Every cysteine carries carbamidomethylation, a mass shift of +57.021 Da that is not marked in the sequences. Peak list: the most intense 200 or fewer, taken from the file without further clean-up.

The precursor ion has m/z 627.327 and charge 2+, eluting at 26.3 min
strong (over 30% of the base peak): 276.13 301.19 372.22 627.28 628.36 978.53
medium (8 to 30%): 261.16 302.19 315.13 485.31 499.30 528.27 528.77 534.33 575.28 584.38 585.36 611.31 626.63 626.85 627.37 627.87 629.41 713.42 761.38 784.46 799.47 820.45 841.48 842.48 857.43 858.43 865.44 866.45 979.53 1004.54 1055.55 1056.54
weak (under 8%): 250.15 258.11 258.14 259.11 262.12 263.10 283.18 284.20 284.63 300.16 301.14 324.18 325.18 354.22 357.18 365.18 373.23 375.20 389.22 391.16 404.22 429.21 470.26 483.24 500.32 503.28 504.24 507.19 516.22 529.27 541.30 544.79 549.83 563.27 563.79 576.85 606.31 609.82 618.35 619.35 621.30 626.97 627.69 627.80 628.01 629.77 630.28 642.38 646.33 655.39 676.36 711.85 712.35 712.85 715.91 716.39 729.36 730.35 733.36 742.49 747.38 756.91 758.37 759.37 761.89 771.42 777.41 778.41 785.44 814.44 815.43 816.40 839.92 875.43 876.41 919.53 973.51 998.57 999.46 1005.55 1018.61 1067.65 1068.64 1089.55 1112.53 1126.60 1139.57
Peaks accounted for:
m/z 404.22: y4
m/z 503.28: y5 +V
m/z 778.41: y7 +FQ
m/z 865.44: y8 +S
m/z 978.53: y9 +L
m/z 276.13: b2 +FQ
m/z 389.22: b3 +L
m/z 258.14: y3-NH3
m/z 761.38: y7-NH3
m/z 544.79: y10-H2O²⁺
m/z 259.11: b2-NH3
m/z 1089.55: b10-H2O
m/z 866.45: y8 M+1
m/z 979.53: y9 M+1
Best candidate: FQLSFQVEGAK 0.99
Mods: none
Monoisotopic mass: 1252.6452 Da
Intensity explained: 16%
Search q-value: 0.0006
Organism: Myxococcus xanthus
Residues whose order the peaks leave open: F1-Q2, F5-Q6, E8-K11

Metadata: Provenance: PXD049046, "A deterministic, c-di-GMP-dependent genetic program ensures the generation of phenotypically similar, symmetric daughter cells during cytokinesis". The sample under study is from Myxococcus xanthus. Protease used: trypsin. MS/MS on Orbitrap Exploris 480, fragmentation by HCD.